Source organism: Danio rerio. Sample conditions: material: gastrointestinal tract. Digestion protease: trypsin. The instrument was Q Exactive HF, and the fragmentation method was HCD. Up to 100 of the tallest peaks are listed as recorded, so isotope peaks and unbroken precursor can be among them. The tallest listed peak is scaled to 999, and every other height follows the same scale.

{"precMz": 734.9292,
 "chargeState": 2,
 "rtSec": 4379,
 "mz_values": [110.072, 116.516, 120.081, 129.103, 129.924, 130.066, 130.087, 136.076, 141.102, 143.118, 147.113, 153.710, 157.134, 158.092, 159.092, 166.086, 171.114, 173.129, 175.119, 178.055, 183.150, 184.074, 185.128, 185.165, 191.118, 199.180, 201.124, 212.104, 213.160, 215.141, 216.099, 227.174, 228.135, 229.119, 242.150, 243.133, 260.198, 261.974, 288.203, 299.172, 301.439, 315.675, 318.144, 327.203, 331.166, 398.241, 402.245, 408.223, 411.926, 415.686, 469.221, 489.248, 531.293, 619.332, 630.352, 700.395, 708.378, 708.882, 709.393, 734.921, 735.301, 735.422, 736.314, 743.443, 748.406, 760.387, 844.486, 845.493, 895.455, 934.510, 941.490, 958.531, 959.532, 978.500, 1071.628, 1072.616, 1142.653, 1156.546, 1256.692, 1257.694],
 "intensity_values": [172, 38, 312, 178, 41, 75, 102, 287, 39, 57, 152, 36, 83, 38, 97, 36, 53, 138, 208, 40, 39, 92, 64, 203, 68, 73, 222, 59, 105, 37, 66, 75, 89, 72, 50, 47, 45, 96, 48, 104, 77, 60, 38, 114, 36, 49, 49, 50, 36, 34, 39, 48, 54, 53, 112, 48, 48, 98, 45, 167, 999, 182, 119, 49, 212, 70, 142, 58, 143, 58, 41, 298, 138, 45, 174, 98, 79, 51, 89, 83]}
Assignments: 175.119 y1 | 288.203 y2 | 402.245 y3 | 531.293 y4 | 630.352 y5 | 743.443 y6 | 844.486 y7 | 958.531 y8 | 1071.628 y9 | 1142.653 y10 | 1256.692 y11 | 213.160 b2 | 327.203 b3 | 398.241 b4 | 158.092 y1-NH3 | 709.393 b7-NH3 | 185.165 a2 | 299.172 internal-LNA | 845.493 y7 isotope | 959.532 y8 isotope | 1257.694 y11 isotope
Sequences that fit:
1. VLNALNTLVENLR: 99%
Mods: none | Elemental formula: C64H113N19O20 | Error: +2.0 ppm | Bonds covered: 11 of 12 | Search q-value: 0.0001 | Source protein: Cytoglobin-1 (cygb1, Q8UUR3) | Protein's organism: Danio rerio | Measured neutral mass: 1467.844 Da | Order taken from the database: V1-L2